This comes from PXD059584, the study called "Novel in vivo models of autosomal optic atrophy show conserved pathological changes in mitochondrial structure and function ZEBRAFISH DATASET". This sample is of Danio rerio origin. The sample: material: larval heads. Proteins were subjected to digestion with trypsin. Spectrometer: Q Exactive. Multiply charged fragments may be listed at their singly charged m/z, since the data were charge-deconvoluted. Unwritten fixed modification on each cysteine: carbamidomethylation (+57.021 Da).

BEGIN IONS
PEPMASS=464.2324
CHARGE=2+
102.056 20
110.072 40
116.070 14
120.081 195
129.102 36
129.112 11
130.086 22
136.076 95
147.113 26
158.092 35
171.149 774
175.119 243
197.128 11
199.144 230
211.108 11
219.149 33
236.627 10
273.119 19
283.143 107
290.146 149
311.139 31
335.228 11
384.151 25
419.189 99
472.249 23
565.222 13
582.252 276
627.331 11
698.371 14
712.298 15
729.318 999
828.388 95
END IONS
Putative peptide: VVFYEDR 99%
Molecular formula: C43H62N10O13; Error: +0.5 ppm; Bonds covered: 6 of 6; Measured neutral mass: 926.450 Da; Residues the ladder does not order: none
Fragment ions: 175.119 is y1 | 290.146 is y2 | 419.189 is y3 | 582.252 is y4 | 729.318 is y5 | 828.388 is y6 | 199.144 is b2 | 158.092 is y1-NH3 | 273.119 is y2-NH3 | 565.222 is y4-NH3 | 712.298 is y5-NH3 | 171.149 is a2 | 283.143 is internal FY-CO | 311.139 is internal FY | 102.056 is Imm-E | 120.081 is Imm-F | 129.112 is Imm-R | 136.076 is Imm-Y